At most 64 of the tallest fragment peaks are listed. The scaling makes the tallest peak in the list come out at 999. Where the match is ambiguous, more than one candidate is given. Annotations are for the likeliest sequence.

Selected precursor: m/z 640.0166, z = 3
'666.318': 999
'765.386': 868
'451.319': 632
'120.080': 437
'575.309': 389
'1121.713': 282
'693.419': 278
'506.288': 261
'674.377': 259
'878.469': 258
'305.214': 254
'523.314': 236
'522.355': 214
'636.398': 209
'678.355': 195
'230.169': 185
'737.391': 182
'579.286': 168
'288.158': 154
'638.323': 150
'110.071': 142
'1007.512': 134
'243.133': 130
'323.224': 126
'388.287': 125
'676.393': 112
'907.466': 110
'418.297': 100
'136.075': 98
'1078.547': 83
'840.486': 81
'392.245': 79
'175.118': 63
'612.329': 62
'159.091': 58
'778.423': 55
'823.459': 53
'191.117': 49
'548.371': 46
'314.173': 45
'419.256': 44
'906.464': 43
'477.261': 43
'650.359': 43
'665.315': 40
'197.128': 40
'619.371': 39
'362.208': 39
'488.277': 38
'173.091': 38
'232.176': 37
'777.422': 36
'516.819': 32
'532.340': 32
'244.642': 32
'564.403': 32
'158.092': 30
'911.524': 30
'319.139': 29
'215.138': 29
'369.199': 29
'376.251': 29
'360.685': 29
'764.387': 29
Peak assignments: 120.080 F immonium, 215.138 LE-CO internal, 243.133 LE internal, 305.214 cleaved tag, 319.139 FGN internal, 392.245 b1, 451.319 y1, 488.277 b2-H2O, 506.288 b2, 522.355 y2, 619.371 y3-NH3, 636.398 y3, 638.323 a3, 666.318 b3, 676.393 y4-NH3, 693.419 y4, 737.391 a4, 765.386 b4, 823.459 y5-NH3, 840.486 y5, 878.469 b5, 911.524 y6, 1007.512 b6, 1078.547 b7
Shortlist:
* (tmtpro)-SNC(cam)VLEAFGNAK(tmtpro) (very strong, 99%)
Mods: a TMTpro tag on the N-terminus, carbamidomethylation on C3 and a TMTpro tag on K12; Formula: C71[13C]14H138N18[15N]4O25S; Theoretical neutral mass: 1917.0275 Da; Mass error: +0.2 ppm; Intensity explained: 61%; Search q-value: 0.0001; Protein match: Unconventional myosin-Id (Myo1d, Q5SYD0); Residues: 141-152; Measured neutral mass: 1917.028 Da; Residues whose order the peaks leave open: none

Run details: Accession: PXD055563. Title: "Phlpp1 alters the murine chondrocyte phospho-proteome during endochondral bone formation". organism=Mus musculus. The sample: material: chondrocytes; extract: total protein (unenriched); fraction: 11. Enzymatic digestion was performed using trypsin. Mass spectrometer used: Orbitrap Fusion Lumos.